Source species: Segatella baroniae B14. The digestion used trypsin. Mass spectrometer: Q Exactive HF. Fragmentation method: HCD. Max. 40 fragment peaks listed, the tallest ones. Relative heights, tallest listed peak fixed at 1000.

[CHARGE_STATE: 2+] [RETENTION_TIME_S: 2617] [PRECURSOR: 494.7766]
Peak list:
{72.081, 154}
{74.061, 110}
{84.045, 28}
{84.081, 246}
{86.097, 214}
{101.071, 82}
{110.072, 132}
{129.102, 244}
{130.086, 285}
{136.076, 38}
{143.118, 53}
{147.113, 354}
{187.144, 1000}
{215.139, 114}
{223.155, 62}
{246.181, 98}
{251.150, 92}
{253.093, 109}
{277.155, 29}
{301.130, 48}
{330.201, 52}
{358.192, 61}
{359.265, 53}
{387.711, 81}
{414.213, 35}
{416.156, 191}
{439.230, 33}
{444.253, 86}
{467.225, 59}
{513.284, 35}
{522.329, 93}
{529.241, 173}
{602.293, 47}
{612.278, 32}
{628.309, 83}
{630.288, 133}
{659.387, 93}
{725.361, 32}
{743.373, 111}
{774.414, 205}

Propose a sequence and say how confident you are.
TLDHYLVK
P(correct): 0.99

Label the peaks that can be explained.
y1 +K at 147.113; y2 +V at 246.181; y3 +L at 359.265; y4 +Y at 522.329; y5 +H at 659.387; y5^2+ at 330.201; y6 +D at 774.414; y6^2+ at 387.711; y7^2+ +L at 444.253; b2 +TL at 215.139; b4 +DH at 467.225; b5 +Y at 630.288; b6 +L at 743.373; y1-H2O at 129.102; y1-NH3 at 130.086; b5-H2O at 612.278; b6-H2O at 725.361; a1 at 74.061; a2 at 187.144; a4 at 439.230; a5 at 602.293; int DH at 253.093; int YL at 277.155; int HY at 301.130; int HYL at 414.213; int DHY at 416.156; int HYLV at 513.284; int LDHY at 529.241; immonium V at 72.081; immonium K-NH3 at 84.081; immonium L/I at 86.097; immonium H at 110.072; immonium Y at 136.076

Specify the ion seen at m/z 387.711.
The peak at m/z 387.711 belongs to y6^2+, i.e. the last 6 residues (DHYLVK), charge 2+.

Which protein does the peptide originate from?
Pyruvate:ferredoxin (Flavodoxin) oxidoreductase (nifJ, D8DWJ0), residues 960 to 967.

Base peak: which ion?
The signal at m/z 187.144 corresponds to a2, namely the first 2 residues (TL), charge 1+, minus CO.

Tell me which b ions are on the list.
b2, b4, b5 and b6.